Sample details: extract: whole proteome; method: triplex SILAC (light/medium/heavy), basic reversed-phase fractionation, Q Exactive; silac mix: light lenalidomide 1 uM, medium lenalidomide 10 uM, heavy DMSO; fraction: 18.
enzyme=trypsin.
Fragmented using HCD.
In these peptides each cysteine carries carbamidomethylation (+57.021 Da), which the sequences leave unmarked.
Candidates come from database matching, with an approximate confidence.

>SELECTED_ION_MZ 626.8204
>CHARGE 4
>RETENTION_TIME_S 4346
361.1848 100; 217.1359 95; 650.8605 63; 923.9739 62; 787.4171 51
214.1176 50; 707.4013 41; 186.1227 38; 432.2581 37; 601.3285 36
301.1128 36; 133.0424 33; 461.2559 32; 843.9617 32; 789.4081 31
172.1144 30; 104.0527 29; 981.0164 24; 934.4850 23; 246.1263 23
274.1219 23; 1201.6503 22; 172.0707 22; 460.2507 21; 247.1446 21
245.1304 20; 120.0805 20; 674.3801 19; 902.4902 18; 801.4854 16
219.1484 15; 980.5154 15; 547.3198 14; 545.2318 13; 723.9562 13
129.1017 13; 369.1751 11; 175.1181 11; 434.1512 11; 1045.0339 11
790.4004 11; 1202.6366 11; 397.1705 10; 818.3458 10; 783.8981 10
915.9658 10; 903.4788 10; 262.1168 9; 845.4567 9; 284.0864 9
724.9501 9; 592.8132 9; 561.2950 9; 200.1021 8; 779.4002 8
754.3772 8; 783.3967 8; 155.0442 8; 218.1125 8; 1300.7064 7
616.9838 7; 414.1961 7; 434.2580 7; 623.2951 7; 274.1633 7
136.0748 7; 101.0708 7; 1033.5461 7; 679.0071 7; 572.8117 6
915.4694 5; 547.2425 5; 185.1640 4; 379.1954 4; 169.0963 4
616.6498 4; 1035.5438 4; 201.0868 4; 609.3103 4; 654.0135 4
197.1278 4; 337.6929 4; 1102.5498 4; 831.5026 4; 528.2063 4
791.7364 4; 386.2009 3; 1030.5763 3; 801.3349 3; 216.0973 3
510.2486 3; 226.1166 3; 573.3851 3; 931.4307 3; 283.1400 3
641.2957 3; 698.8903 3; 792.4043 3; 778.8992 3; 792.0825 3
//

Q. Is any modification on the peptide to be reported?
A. No modification to report.

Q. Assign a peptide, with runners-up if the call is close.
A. MLGNEICLCIVGNKIDLEKER
Confidence: high, 99%
Alternatives: none

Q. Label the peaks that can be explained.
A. M immonium = 104.0527; C(cam) immonium = 133.0424; GN internal = 172.0707; y1 = 175.1181; a2 = 217.1359; b2 = 245.1304; IC-CO internal = 246.1263; IC internal = 274.1219; GNE internal = 301.1128; y5^2+ = 337.6929; y6-H2O^2+ = 386.2009; LGNE internal = 414.1961; y3 = 432.2581; CLC internal = 434.1512; b5-NH3 = 528.2063; b5 = 545.2318; y4 = 561.2950; y9^2+ = 572.8117; y10-NH3^2+ = 592.8132; y10^2+ = 601.3285; b6-NH3 = 641.2957; y11^2+ = 650.8605; y16^3+ = 654.0135; y5 = 674.3801; y12-NH3^2+ = 698.8903; y12^2+ = 707.4013; y13-NH3^2+ = 778.8992; y13^2+ = 787.4171; y6 = 789.4081; y20^3+ = 791.7364; b7 = 818.3458; y14^2+ = 843.9617; y7 = 902.4902; y15-NH3^2+ = 915.4694; y15-NH3^2+ M+1 = 915.9658; y15^2+ = 923.9739; b8 = 931.4307; y16^2+ = 980.5154; y16^2+ M+1 = 981.0164; y8 = 1030.5763; y17^2+ = 1045.0339; y10 = 1201.6503; y11 = 1300.7064

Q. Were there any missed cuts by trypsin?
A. Total missed: 2 (after K14 and K19).

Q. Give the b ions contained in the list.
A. b2, b5, b7 and b8.

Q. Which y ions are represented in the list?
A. y1, y3, y4, y5, y6, y7, y8, y9, y10, y11, y12, y13, y14, y15, y16, y17 and y20.

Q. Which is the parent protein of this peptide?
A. Ras-related protein Rab-21 (RAB21, Q9UL25), residues 120 to 140.